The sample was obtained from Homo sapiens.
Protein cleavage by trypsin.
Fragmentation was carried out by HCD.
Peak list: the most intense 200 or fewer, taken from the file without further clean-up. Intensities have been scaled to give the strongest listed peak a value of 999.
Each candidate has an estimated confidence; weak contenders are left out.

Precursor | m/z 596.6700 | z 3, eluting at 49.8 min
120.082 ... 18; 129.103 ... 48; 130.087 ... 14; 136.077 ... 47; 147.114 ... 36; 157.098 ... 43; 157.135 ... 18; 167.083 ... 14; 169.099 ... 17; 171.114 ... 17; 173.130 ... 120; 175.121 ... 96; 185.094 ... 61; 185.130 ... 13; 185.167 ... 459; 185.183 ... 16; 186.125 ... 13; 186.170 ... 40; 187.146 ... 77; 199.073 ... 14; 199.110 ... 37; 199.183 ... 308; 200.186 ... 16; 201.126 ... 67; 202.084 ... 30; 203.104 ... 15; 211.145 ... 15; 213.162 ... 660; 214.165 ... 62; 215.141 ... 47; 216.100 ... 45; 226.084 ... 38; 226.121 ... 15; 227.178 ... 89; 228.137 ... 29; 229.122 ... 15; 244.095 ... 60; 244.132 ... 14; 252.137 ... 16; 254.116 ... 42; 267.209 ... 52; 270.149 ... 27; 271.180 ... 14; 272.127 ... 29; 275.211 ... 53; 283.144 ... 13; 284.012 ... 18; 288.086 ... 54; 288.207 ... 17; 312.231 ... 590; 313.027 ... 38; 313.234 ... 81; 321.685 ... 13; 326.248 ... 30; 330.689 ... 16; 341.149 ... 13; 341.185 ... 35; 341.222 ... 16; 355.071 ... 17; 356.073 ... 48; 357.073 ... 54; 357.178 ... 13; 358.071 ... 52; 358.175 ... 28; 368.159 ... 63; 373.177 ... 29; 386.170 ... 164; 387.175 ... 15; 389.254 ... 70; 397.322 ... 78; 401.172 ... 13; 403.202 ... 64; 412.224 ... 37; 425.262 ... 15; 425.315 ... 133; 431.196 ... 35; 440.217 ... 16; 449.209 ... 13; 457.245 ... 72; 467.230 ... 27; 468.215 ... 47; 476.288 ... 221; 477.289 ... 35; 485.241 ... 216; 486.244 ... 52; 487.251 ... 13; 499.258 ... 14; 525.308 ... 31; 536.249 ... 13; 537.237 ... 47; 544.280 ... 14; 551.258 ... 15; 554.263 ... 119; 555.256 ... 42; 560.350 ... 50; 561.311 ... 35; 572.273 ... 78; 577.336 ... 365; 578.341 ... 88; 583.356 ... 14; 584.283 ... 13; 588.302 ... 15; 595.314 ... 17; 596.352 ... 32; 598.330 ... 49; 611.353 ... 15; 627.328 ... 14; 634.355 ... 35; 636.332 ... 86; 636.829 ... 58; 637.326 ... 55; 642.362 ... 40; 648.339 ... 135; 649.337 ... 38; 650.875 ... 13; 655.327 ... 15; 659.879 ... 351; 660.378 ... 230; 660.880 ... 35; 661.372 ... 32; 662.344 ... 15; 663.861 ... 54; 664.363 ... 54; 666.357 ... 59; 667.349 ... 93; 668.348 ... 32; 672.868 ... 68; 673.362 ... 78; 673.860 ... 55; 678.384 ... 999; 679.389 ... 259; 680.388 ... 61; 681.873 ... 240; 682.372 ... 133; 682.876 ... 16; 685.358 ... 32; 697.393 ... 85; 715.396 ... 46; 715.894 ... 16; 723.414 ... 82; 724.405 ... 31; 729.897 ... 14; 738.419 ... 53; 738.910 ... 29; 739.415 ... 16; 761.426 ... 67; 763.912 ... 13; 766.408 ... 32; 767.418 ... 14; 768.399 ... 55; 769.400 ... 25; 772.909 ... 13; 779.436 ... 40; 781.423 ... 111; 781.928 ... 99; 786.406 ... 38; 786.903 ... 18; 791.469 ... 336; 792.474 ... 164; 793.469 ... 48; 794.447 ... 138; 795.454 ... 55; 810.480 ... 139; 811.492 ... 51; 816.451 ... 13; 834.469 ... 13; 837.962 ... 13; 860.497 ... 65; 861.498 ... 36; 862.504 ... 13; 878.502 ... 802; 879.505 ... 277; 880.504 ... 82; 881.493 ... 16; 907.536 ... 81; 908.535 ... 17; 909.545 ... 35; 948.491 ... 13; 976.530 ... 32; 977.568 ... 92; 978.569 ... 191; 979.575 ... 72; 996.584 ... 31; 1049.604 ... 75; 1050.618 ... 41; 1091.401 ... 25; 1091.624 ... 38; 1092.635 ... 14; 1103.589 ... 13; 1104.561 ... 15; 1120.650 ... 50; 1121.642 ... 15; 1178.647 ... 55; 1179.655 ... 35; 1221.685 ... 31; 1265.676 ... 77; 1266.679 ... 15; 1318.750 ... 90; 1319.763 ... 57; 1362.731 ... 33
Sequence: VLVIPSSNVSITTSTIR picked at isotope +1 (highly likely, 90%)
Modifications: none
Monoisotopic mass: 1786.0200 Da
Explained intensity: 61%
Bond coverage: 15 of 16
Protein match: Protein FAM8A1 (FAM8A1, Q9UBU6)
Organism: Homo sapiens
Stretches of unproven order: V1-L2
Ions assigned: 157.098 internal PS-28, 167.083 internal PS-18, 173.130 internal SI-28, 175.121 y_1, 185.094 internal PS, 185.167 a_2, 186.125 y_3-18^2, 186.170 a_2 iso1, 187.146 internal IT-28, 201.126 internal SI, 202.084 internal SN, 203.104 internal TT, 211.145 internal IP, 213.162 b_2, 214.165 b_2 iso1, 215.141 internal IT, 254.116 internal PSS-18, 271.180 y_2-17, 272.127 internal PSS, 288.207 y_2, 312.231 b_3, 313.234 b_3 iso1, 326.248 internal LVI, 330.689 y_6-18^2, 386.170 internal PSSN, 387.175 internal PSSN iso1, 389.254 y_3, 397.322 a_4, 425.315 b_4, 476.288 y_4, 477.289 y_4 iso1, 485.241 internal PSSNV, 486.244 internal PSSNV iso1, 487.251 internal PSSNV iso2, 572.273 internal PSSNVS, 577.336 y_5, 578.341 y_5 iso1, 596.352 p^3, 672.868 y_13-18^2, 673.362 y_13-17^2, 673.860 y_13-17^2 iso1, 678.384 y_6, 679.389 y_6 iso1, 680.388 y_6 iso2, 681.873 y_13^2, 682.372 y_13^2 iso1, 682.876 y_13^2 iso2, 729.897 y_14-17^2, 738.419 y_14^2, 779.436 y_15-17^2, 791.469 y_7, 792.474 y_7 iso1, 810.480 b_8, 860.497 y_8-18, 861.498 y_8-18 iso1, 862.504 y_8-18 iso2, 878.502 y_8, 879.505 y_8 iso1, 880.504 y_8 iso2, 909.545 b_9, 977.568 y_9, 978.569 b_10-18, 979.575 b_10-18 iso1, 996.584 b_10, 1091.624 y_10, 1092.635 y_10 iso1, 1178.647 y_11, 1179.655 y_11 iso1, 1265.676 y_12, 1266.679 y_12 iso1, 1362.731 y_13